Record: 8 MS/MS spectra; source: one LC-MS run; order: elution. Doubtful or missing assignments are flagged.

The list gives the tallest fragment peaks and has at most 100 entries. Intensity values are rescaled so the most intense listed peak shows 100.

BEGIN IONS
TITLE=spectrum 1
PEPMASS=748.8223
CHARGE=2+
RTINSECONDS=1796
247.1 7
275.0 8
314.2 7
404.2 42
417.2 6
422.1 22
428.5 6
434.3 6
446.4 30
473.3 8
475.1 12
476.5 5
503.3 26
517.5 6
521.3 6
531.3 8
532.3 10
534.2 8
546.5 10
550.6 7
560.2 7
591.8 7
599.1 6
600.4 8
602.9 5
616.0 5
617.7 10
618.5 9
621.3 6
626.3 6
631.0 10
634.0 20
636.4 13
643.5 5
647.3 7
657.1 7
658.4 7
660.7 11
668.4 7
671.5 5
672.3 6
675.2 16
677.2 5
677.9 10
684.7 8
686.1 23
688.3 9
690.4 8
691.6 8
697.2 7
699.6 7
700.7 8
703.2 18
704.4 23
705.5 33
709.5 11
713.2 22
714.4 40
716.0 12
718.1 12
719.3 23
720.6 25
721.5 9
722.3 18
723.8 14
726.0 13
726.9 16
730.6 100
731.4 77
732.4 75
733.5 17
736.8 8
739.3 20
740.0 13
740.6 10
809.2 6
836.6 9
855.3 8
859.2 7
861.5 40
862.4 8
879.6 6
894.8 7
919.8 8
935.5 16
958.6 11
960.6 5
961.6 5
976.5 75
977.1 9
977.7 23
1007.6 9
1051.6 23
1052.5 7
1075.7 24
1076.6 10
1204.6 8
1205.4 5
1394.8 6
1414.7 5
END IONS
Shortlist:
#1 EYEVDEN[+0.9840]GNPTTK (0.95)
Modifications: deamidation on N7 | Protein: Listeria/Bacterioides repeat-containing protein (SAMN02745229_03511, A0A1M6DFM6)
Fragment ions:
275.0 b2-18
404.2 b3-18
422.1 b3
446.4 y4
503.3 b4-18
521.3 b4
560.2 y5
600.4 y6-17
602.9 y11(2+)
636.4 b5
732.4 y7
733.5 y7+i
740.0 precursor-18(2+)
861.5 y8
976.5 y9
1051.6 b9
1052.5 b9+i
1075.7 y10
1076.6 y10+i
1204.6 y11

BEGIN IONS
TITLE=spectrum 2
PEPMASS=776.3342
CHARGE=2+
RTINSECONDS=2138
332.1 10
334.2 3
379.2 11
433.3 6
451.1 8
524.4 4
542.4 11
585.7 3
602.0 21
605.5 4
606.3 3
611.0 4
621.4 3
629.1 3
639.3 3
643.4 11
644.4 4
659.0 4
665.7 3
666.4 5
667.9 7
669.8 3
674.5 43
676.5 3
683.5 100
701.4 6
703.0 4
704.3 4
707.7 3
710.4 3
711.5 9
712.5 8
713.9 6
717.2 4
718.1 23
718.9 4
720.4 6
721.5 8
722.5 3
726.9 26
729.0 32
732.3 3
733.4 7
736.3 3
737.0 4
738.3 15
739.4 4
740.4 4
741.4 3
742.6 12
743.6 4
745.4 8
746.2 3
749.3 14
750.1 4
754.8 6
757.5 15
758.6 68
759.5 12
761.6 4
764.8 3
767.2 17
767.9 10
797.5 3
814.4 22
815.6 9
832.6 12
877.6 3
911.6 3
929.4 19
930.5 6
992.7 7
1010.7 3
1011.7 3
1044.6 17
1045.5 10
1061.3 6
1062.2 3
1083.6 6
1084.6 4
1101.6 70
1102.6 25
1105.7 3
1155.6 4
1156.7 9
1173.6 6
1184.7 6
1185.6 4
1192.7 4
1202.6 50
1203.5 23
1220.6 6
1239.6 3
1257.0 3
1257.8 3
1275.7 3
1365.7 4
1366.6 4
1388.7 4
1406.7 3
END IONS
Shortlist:
#1 VSYTGDN[+0.9840]GNTYTMK (0.99)
Modifications: deamidation on N7 | Protein: Putative cell wall binding repeat-containing protein (SAMN02745229_04032, A0A1M6G673)
Fragment ions:
332.1 b3-18
379.2 y3
433.3 b4-18
524.4 y4-18
542.4 y4
602.0 y11(2+)
643.4 y5
644.4 y5+i
674.5 y12-18(2+)
683.5 y12(2+)
710.4 a7
718.1 y13-18(2+)
720.4 b7-18
726.9 y13(2+)
738.3 b7
740.4 y6-17
757.5 y6
797.5 y7-17
814.4 y7
815.6 y7+i
911.6 y8-18
929.4 y8
930.5 y8+i
1044.6 y9
1045.5 y9+i
1083.6 y10-18
1084.6 y10-18+i
1101.6 y10
1102.6 y10+i
1155.6 b11-18
1173.6 b11
1202.6 y11
1203.5 y11+i
1365.7 y12
1366.6 y12+i

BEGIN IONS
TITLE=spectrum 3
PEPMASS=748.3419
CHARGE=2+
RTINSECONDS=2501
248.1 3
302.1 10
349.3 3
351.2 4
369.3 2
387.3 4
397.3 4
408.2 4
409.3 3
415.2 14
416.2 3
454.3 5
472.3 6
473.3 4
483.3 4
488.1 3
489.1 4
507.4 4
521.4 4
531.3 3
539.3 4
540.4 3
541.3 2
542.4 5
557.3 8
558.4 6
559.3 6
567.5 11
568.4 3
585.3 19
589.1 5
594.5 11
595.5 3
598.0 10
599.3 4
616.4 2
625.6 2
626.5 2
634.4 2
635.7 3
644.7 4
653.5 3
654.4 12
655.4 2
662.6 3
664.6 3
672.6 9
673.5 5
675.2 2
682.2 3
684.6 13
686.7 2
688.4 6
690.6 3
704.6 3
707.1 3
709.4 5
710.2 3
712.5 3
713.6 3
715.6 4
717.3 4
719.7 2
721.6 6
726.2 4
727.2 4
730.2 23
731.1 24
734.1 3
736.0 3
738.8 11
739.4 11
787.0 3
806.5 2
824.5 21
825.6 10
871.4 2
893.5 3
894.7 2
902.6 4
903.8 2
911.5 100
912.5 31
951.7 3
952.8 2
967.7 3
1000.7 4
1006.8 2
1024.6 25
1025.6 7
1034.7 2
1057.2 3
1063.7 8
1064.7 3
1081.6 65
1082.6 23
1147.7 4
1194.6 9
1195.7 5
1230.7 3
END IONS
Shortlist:
#1 N[+0.9840]GELGLSDDSSATTK (0.98)
Modifications: deamidation on N1 | Protein: Uncharacterized protein (SAMN02745229_03759, A0A1M6EN11)
Fragment ions:
248.1 y2
302.1 b3
349.3 y3
387.3 a4
397.3 b4-18
415.2 b4
416.2 b4+i
454.3 b5-18
472.3 b5
507.4 y5
557.3 a6
567.5 b6-18
585.3 b6
594.5 y6
595.5 y6+i
598.0 y12(2+)
654.4 b7-18
709.4 y7
710.2 y7+i
739.4 precursor-18(2+)
806.5 y8-18
824.5 y8
825.6 y8+i
893.5 y9-18
911.5 y9
912.5 y9+i
1024.6 y10
1025.6 y10+i
1081.6 y11
1082.6 y11+i
1194.6 y12
1195.7 y12+i
1230.7 b13-18

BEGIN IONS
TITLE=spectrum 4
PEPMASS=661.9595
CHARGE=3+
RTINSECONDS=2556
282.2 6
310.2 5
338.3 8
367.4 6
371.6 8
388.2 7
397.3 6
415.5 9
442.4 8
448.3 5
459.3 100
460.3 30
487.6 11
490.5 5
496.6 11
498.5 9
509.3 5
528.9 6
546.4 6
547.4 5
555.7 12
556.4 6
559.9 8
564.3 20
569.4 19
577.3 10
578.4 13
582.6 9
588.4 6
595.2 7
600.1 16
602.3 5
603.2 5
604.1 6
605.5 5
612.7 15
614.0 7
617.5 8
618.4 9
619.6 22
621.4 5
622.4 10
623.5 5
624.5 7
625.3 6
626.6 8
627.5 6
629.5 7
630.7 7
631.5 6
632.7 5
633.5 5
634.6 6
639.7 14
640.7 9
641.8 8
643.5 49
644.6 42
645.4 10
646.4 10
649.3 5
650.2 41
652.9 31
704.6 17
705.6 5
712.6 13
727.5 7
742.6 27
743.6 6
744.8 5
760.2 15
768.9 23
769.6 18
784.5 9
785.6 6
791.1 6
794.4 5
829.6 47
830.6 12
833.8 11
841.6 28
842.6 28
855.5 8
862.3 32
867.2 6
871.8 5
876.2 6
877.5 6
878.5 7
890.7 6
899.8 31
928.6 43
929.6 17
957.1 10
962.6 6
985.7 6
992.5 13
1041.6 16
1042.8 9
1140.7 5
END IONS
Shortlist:
#1 ADNFEKDGN[+0.9840]YSVM[+15.9949]VYSK (0.95)
Modifications: deamidation on N9 and oxidation on M13 | Protein: Ig-like domain (Group 3) (SAMN02745229_03264, A0A1M6C3D4)
Fragment ions:
397.3 y3
415.5 y7(2+)
448.3 b4
496.6 y4
569.4 b10-18(2+)
577.3 b5
578.4 b10(2+)
643.5 y5
704.6 y12(2+)
742.6 y6
743.6 y6+i
768.9 y13(2+)
829.6 y7
830.6 y7+i
842.6 y14(2+)
876.2 b15(2+)
877.5 b8
899.8 y15(2+)
957.1 y16(2+)
992.5 b9 or y8

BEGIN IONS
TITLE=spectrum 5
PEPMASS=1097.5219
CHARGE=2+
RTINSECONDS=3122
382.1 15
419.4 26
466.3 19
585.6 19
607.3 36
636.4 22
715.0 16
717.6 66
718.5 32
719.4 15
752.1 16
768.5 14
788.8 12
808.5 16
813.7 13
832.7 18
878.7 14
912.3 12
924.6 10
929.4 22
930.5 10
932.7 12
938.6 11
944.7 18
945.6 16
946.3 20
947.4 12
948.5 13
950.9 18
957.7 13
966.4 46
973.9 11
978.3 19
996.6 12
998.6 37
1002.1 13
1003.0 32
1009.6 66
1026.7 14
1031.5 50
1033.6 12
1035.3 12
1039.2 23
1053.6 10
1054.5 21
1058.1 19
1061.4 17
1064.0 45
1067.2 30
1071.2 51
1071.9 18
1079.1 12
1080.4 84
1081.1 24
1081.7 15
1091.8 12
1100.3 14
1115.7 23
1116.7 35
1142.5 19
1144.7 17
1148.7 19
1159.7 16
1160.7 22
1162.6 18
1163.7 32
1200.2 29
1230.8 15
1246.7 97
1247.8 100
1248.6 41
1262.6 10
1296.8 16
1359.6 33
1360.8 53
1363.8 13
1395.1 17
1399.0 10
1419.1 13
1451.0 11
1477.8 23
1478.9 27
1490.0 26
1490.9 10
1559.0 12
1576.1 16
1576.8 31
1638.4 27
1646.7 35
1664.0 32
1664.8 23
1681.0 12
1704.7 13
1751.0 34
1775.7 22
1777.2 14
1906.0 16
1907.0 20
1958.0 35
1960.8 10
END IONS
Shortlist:
#1 VVNMSSSEISQ[+0.9840]SNIADIENR (0.75)
#2 VVNMSSSEISQSN[+0.9840]IADIENR (0.05)
Same sequence; the site is what is uncertain.
Fragment ions (best match):
717.6 y6
718.5 y6+i
813.7 y7-17
832.7 y15(2+)
944.7 y8
998.6 y18(2+)
1031.5 y9
1160.7 y10
1163.7 b11
1230.8 y11-17
1247.8 y11
1248.6 y11+i
1360.8 y12
1477.8 b14
1490.0 y13
1490.9 y13+i
1576.8 y14
1664.0 y15
1751.0 y16
1906.0 b18
1907.0 b18+i

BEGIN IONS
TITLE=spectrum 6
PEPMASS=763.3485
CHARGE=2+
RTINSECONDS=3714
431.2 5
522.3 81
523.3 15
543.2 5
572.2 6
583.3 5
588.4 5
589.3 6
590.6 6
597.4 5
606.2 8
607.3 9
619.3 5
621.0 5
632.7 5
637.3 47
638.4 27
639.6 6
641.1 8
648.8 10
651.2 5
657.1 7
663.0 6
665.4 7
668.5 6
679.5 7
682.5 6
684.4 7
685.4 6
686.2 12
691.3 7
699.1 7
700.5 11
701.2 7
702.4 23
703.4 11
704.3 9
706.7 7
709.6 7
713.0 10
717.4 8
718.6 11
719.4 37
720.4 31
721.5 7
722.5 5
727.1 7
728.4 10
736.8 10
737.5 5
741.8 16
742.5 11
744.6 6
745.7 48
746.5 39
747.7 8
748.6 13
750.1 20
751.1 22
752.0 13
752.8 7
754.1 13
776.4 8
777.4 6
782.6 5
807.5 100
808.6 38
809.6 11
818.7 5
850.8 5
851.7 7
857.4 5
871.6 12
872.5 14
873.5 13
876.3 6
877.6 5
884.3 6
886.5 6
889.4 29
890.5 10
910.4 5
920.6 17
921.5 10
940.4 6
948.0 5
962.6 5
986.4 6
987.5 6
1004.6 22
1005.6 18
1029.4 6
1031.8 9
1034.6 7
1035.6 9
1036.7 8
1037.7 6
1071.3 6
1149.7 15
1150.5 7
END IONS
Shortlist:
#1 NN[+0.9840]FNDIGLDPSYR (0.55)
#2 N[+0.9840]NFNDIGLDPSYR (0.40)
Same sequence; the site is what is uncertain.
Protein: ATP-dependent helicase/nuclease subunit A (addA, A0A1M5ZV60)
Fragment ions (best match):
522.3 y4
523.3 y4+i
588.4 b5-18
589.3 b5-17
606.2 b5
619.3 y5-18
637.3 y5
702.4 b6-17
703.4 b6-17+i
719.4 b6
776.4 b7
807.5 y7
808.6 y7+i
872.5 b8-17
889.4 b8
890.5 b8+i
920.6 y8
921.5 y8+i
986.4 b9-18
987.5 b9-17
1004.6 b9
1005.6 b9+i
1035.6 y9
1036.7 y9+i
1149.7 y10

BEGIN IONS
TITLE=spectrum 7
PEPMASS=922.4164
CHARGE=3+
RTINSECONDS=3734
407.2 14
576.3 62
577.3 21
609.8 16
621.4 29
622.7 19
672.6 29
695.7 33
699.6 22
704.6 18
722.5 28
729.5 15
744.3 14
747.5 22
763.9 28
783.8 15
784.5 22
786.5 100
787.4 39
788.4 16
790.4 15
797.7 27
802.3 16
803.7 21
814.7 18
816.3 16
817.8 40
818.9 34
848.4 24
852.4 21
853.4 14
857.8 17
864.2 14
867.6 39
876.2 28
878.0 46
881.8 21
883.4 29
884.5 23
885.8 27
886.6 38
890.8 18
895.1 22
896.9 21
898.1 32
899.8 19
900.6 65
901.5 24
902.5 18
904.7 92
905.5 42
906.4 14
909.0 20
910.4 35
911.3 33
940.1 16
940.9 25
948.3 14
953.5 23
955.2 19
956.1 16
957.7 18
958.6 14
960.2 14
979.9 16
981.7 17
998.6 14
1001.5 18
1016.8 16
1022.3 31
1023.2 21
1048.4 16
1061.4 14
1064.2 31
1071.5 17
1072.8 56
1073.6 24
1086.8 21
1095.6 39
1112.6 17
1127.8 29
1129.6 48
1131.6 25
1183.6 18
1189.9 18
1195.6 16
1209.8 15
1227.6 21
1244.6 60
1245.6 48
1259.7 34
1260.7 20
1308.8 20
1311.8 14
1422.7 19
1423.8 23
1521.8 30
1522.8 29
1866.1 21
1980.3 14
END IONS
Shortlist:
#1 DKYTITYMDGAYVDGNGN[+0.9840]PISEANR (0.45)
#2 DKYTITYMDGAYVDGN[+0.9840]GNPISEANR (0.40)
#3 DKYTITYMDGAYVDGNGNPISEAN[+0.9840]R (0.05)
Same sequence; the site is what is uncertain.
Protein: Listeria/Bacterioides repeat-containing protein (SAMN02745229_03511, A0A1M6DFM6)
Fragment ions (best match):
407.2 b3
576.3 y5
577.3 y5+i
621.4 b5
672.6 y13(2+)
722.5 b6
786.5 y7
787.4 y7+i
817.8 y16(2+)
901.5 y8
904.7 b16(2+)
940.9 y18(2+)
981.7 b18-18(2+)
998.6 b8-18
1022.3 y19(2+)
1072.8 y10 or y20(2+)
1086.8 b20-18(2+)
1095.6 b20(2+)
1112.6 y11-17
1129.6 y11
1131.6 b9
1227.6 y12-17
1244.6 y12
1245.6 y12+i
1259.7 b11
1260.7 b11+i
1422.7 b12
1521.8 b13
1522.8 b13+i

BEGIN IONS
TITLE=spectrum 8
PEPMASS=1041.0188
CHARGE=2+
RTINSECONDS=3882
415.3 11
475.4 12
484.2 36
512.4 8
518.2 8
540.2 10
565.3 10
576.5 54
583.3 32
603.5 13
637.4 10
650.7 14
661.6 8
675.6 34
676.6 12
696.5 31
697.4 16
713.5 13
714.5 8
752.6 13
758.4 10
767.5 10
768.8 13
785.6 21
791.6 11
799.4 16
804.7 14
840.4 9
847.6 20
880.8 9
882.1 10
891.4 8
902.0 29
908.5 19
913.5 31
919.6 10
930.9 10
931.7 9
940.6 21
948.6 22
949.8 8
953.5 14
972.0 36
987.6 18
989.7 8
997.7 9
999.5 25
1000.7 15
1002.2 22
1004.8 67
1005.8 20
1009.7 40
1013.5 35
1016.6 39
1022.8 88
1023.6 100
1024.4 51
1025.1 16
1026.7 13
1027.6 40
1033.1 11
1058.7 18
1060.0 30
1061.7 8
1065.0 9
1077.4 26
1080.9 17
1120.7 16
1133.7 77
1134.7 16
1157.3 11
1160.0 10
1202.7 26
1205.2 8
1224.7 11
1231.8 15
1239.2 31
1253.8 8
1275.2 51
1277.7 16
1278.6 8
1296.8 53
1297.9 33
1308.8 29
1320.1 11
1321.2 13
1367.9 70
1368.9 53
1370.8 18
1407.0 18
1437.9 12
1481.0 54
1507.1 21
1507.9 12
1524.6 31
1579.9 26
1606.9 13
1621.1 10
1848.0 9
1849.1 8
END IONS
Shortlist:
#1 SVDEAVLAYEN[+0.9840]DVVTLQSK (0.90)
Modifications: deamidation on N11 | Protein: DNA-directed RNA polymerase subunit beta' (rpoC, A0A1M5ZRN0)
Fragment ions:
475.4 y4
576.5 y5
583.3 b6-18
675.6 y6
676.6 y6+i
696.5 b7-18
697.4 b7-18+i
714.5 b7
767.5 b8-18
785.6 b8
948.6 b9
949.8 b9+i
987.6 y9-17
997.7 y18(2+)
1004.8 y9
1005.8 y9+i
1133.7 y10
1134.7 y10+i
1296.8 y11
1297.9 y11+i
1367.9 y12
1368.9 y12+i
1481.0 y13
1579.9 y14
1606.9 b15
1848.0 b17
1849.1 b17+i

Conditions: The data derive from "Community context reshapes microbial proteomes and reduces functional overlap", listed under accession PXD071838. Enzyme: trypsin. The technique used to fragment the peptides was CID. Expect fragment mass errors of up to 0.5 m/z.